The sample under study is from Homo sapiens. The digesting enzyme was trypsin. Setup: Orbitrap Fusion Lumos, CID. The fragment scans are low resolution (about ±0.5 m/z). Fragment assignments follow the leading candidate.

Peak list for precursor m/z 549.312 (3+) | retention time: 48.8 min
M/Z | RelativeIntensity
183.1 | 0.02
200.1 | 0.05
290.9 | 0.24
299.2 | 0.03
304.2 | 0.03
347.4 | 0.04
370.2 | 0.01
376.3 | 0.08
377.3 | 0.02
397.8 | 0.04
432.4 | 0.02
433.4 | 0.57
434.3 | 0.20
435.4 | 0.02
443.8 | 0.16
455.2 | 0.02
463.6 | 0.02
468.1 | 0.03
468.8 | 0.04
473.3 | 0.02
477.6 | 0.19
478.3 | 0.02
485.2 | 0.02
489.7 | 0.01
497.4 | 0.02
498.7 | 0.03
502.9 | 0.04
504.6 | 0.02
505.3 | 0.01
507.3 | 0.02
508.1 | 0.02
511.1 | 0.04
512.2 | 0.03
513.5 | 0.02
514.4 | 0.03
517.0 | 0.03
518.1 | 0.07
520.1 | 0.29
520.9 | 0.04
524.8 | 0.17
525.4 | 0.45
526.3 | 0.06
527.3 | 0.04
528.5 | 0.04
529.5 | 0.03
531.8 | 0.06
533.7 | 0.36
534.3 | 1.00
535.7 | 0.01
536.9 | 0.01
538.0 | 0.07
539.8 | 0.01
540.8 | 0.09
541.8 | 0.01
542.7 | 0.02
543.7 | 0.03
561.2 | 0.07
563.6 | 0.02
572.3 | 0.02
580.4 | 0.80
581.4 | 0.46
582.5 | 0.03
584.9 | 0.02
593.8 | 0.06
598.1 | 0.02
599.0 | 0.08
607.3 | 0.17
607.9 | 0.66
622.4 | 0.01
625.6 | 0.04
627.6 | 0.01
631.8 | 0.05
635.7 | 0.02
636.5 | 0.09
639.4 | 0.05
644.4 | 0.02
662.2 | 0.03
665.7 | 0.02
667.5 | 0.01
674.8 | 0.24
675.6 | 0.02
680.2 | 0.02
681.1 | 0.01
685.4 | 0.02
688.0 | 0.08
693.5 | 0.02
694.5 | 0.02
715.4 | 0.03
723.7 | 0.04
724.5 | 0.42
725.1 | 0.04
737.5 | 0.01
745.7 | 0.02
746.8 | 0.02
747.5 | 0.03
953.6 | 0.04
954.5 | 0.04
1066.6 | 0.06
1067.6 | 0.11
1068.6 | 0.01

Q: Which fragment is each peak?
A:
- 580.4: y3
- 433.4: y2
- 533.7: b11^2+
- 674.8: y11^2+
- 290.9: y3^2+
- 434.3: y2 iso1
- 477.6: b10^2+
- 607.3: b12^2+
- 524.8: b11-H2O^2+
- 376.3: y1
- 1066.6: b11
- 200.1: b2
- 953.6: b10
- 299.2: b3
- 693.5: y4
- 377.3: y1 iso1

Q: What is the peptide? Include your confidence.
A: AQVARPGGDTIFGK[TMT6plex]
Estimated probability: 99%
Other candidates: -

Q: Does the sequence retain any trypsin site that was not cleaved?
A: The peptide contains none.

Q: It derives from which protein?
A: Adenosine 5'-monophosphoramidase HINT1 (HINT1, P49773), residues 8 to 21.